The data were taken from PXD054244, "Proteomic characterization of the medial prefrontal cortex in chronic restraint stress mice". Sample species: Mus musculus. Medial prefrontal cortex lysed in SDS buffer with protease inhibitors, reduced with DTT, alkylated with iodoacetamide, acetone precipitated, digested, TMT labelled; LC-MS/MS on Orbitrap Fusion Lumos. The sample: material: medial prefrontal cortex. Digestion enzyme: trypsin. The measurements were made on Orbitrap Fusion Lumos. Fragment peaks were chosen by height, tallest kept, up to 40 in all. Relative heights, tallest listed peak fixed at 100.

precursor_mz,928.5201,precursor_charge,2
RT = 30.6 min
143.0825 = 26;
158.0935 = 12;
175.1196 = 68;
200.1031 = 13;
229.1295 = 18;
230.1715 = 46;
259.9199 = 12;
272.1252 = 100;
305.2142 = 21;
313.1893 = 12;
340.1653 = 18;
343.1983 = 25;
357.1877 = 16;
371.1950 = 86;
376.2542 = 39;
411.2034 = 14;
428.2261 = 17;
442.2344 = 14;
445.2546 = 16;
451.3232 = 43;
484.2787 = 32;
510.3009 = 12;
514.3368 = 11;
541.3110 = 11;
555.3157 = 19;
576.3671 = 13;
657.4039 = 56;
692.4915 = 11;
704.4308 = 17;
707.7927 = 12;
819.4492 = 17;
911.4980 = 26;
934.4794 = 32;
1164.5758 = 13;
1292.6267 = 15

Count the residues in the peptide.
Residue count: 11.

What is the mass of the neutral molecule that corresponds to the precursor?
Computed: 1855.026 Da. Method: (m/z − 1.00728) × 2.

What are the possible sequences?
1. (tmtpro)-ATVQDDTEQLK(tmtpro) | 99%

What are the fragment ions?
m/z 305.2142: tag ion
m/z 371.1950: int EQL
m/z 376.2542: b1
m/z 451.3232: y1
m/z 576.3671: b3
m/z 704.4308: b4
m/z 819.4492: b5
m/z 934.4794: b6
m/z 1164.5758: b8
m/z 1292.6267: b9

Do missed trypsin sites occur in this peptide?
No missed cleavages.

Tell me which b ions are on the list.
b1, b3, b4, b5, b6, b8 and b9.